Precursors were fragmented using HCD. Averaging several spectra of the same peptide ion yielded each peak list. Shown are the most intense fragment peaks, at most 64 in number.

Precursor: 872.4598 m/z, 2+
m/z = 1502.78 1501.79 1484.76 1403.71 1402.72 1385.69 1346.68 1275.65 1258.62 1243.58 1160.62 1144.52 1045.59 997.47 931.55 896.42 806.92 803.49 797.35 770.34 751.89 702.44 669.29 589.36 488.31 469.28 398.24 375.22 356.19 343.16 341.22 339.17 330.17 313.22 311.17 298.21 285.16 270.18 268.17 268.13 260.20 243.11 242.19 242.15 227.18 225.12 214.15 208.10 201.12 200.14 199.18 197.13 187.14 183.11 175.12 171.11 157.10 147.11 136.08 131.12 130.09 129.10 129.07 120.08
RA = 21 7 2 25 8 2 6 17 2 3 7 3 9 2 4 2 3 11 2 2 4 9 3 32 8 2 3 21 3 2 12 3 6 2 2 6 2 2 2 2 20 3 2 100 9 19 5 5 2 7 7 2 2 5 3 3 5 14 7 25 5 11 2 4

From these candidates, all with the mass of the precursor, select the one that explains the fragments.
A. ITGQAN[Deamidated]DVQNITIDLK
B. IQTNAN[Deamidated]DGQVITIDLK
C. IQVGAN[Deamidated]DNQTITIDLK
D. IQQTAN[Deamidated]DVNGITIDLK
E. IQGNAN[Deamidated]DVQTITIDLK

The answer is C. Number of matched b and y ions: 7 for A, 10 for B, 19 for C, 10 for D and 12 for E.

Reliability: near certain
Interpreted peaks:
* 147.11 = y1
* 260.20 = y2
* 375.22 = y3
* 488.31 = y4
* 589.36 = y5
* 702.44 = y6
* 803.49 = y7
* 931.55 = y8
* 1045.59 = y9
* 1160.62 = y10
* 1275.65 = y11
* 1346.68 = y12
* 1403.71 = y13
* 1502.78 = y14
* 751.89 = y14(2+)
* 242.15 = b2
* 341.22 = b3
* 398.24 = b4
* 469.28 = b5
* 129.10 = y1-H2O
* 130.09 = y1-NH3
* 242.19 = y2-H2O
* 1258.62 = y11-NH3
* 1385.69 = y13-H2O
* 806.92 = y15-H2O(2+)
* 225.12 = b2-NH3
* 214.15 = a2
* 313.22 = a3
* 129.07 = int. GA
* 157.10 = int. VG
* 243.11 = int. NQ
* 285.16 = int. QVG
* 330.17 = int. TID
* 343.16 = int. VGAN[Deamidated]
* 356.19 = int. QVGA